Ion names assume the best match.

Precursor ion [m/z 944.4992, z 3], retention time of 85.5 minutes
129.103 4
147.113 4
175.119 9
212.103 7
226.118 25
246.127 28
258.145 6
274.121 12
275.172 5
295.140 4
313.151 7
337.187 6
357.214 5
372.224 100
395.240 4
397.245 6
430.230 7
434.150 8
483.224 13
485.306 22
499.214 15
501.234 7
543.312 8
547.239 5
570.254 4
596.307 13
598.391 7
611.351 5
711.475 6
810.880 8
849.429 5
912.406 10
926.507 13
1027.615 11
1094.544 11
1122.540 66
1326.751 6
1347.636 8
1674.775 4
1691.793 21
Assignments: 129.103 y1-H2O | 147.113 y1 | 212.103 int. PN | 226.118 int. PQ | 246.127 a2 | 258.145 y2-NH3 | 274.121 b2 | 275.172 y2 | 295.140 int. PNT-H2O | 313.151 int. PNT | 372.224 y3 | 430.230 int. LSTQ | 434.150 b3 | 485.306 y4 | 499.214 int. PNTAD | 547.239 b4 | 570.254 int. PNTADA | 598.391 y5 | 711.475 y6 | 810.880 b14 2+ | 912.406 b7 | 1027.615 y9 | 1094.544 a9 | 1122.540 b9 | 1326.751 y12 | 1674.775 b15-NH3 | 1691.793 b15
Best hit: C[Carbamidomethyl]IC[Carbamidomethyl]LLDHPIPNTADALSTQIIIPQK
Probability correct: 99%
PTMs: carbamidomethylation on C1 and carbamidomethylation on C3
Calculated mass: 2830.4721 Da
Precursor error: +1.3 ppm
Share of listed intensity explained: 80%
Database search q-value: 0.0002
Organism: Apis mellifera

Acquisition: Biological source: Apis mellifera. Enzyme used for proteolysis: trypsin. The instrument used was Q Exactive.